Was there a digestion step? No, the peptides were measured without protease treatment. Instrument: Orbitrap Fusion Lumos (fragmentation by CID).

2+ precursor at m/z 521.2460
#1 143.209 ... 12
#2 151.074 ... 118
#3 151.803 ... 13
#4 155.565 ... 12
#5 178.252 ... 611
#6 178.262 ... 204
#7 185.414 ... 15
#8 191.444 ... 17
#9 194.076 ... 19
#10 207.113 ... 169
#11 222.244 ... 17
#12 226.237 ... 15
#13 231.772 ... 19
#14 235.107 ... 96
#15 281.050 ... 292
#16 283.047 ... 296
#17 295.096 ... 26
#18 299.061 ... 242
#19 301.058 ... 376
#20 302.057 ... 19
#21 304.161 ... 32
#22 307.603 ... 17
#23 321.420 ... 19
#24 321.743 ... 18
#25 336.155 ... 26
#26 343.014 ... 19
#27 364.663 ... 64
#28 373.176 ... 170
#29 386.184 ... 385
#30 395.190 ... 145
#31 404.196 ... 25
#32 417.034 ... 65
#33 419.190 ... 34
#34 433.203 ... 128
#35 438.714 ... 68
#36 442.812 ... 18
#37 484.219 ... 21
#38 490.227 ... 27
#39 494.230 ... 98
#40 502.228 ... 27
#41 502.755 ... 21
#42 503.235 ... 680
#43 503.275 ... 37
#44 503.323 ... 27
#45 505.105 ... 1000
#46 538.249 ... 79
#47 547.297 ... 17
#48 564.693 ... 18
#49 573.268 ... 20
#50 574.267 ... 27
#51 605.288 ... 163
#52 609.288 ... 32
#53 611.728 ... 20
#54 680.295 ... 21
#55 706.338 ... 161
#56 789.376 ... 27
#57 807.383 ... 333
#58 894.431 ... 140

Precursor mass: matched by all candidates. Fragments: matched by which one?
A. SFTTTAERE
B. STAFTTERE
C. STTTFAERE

The answer is SFTTTAERE, option A. A count of matched b and y ions gives 11 for A, 4 for B and 5 for C.

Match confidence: 99%
Peak annotations: a2+ at 207.11, b2+ at 235.11, y2+ at 304.16, b3+ at 336.16, y7-H2O++ at 395.19, y7++ at 404.20, b4-H2O+ at 419.19, y3+ at 433.20, b8-H2O++ at 438.71, b5+ at 538.25, y5+ at 605.29, b6+ at 609.29, y6+ at 706.34, y7-H2O+ at 789.38, y7+ at 807.38, b8+ at 894.43